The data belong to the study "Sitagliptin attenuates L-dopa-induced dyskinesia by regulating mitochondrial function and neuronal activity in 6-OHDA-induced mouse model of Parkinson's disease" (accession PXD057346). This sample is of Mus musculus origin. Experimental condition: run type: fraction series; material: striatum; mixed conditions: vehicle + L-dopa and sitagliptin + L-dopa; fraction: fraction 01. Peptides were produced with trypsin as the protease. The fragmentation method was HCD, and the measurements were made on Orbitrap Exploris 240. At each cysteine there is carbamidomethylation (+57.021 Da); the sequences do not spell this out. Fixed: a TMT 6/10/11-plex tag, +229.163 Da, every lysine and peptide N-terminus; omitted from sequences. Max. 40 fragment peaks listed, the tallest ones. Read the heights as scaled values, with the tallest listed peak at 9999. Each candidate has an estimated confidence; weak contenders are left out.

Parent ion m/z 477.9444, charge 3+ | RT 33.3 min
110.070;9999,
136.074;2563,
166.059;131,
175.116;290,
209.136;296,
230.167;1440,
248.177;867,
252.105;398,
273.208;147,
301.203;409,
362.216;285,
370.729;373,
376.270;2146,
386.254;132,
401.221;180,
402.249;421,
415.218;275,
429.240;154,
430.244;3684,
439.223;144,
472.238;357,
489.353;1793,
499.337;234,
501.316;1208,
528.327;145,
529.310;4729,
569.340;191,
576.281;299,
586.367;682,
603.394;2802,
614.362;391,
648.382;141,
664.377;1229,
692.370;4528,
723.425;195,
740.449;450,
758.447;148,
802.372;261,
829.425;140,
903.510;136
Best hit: AEVYHNLK - very high, 99%
Chemical formula: C60[13C]8H108N14[15N]2O17
Monoisotopic mass: 1430.8287 Da
Precursor error: -12.1 ppm
Backbone bonds with an ion: 7 of 7
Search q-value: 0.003
Precursor neutral mass: 1430.811 Da
Order not fixed by the main ion series: none
Peak labels:
- 110.070: Imm-H
- 136.074: Imm-Y
- 230.167: whole tag
- 252.105: internal-HN
- 273.208: a1
- 301.203: b1
- 362.216: y4-NH3^2+
- 370.729: y4^2+
- 376.270: y1
- 402.249: a2
- 415.218: b5^2+
- 430.244: b2
- 472.238: b6^2+
- 489.353: y2
- 501.316: a3
- 529.310: b3
- 586.367: y3-NH3
- 603.394: y3
- 664.377: a4
- 692.370: b4
- 723.425: y4-NH3
- 740.449: y4
- 829.425: b5
- 903.510: y5